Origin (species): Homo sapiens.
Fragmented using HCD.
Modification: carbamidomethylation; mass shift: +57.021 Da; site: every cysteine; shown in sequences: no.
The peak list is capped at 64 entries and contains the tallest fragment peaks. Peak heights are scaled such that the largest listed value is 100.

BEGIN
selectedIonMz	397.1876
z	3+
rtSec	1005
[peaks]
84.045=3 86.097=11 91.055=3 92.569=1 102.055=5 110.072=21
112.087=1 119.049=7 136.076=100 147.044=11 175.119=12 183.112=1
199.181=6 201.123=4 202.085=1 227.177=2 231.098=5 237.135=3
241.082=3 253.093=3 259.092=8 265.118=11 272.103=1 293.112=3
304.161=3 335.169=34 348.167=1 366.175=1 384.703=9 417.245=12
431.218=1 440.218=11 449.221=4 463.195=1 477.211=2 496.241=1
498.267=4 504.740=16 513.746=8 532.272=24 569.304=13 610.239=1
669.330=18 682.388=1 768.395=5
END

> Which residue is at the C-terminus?
Arginine, R.

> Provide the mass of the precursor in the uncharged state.
1188.541 Da, which is the difference m/z − 1.00728 multiplied by 3.

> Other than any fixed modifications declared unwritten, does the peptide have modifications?
None to report.

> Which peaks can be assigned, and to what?
* 175.119 = y1
* 304.161 = y2
* 417.245 = y3
* 532.272 = y4
* 669.330 = y5
* 335.169 = y5++
* 768.395 = y6
* 384.703 = y6++
* 449.221 = y7++
* 513.746 = y8++
* 293.112 = b2
* 440.218 = y7-H2O++
* 504.740 = y8-H2O++
* 265.118 = a2
* 231.098 = internal-EE-CO
* 237.135 = internal-VH
* 241.082 = internal-EE-H2O
* 253.093 = internal-HD
* 259.092 = internal-EE
* 348.167 = internal-EVH-H2O
* 366.175 = internal-EVH
* 84.045 = imm. E-H2O
* 86.097 = imm. L/I
* 102.055 = imm. E
* 110.072 = imm. H
* 112.087 = imm. R-NH3
* 136.076 = imm. Y

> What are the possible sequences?
YEEVHDLER
Assignment confidence: 0.99